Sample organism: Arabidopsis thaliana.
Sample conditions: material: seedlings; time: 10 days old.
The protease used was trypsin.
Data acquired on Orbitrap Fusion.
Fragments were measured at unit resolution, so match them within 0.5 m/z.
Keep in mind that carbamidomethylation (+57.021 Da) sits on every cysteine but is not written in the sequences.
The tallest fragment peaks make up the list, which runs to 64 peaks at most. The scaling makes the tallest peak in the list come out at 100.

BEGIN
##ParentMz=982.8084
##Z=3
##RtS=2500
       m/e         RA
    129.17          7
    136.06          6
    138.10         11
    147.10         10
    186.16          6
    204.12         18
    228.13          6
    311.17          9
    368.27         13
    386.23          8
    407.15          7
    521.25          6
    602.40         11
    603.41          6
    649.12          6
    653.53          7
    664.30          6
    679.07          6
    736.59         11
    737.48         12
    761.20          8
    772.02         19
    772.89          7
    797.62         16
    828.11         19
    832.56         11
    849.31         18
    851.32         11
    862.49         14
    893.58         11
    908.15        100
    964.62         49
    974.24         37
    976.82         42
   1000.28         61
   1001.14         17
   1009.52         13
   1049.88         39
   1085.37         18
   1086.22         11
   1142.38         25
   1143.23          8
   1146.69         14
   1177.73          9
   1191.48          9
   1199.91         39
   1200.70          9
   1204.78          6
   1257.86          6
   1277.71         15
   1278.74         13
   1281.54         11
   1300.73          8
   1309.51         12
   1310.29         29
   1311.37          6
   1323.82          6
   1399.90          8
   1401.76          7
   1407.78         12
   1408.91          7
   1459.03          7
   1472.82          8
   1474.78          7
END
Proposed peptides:
* [Delta:H(2)C(2)]-GGSTGYDNAVALPAGGRGDEEELSKENVK [55%]
Ions assigned:
129.17 y1-H2O+
136.06 imm. Y
147.10 y1+
311.17 b4-H2O+
368.27 b5-H2O+
386.23 b5+
521.25 a6+
664.30 b7+
761.20 b8-NH3+
849.31 b9+
908.15 y17++
964.62 y18++
976.82 precursor-H2O+++
1000.28 y19++
1049.88 y20++
1085.37 y21++
1142.38 y22++
1199.91 y23++
1204.78 y10+
1281.54 y24++
1300.73 b14+ or y25-H2O++
1309.51 y25++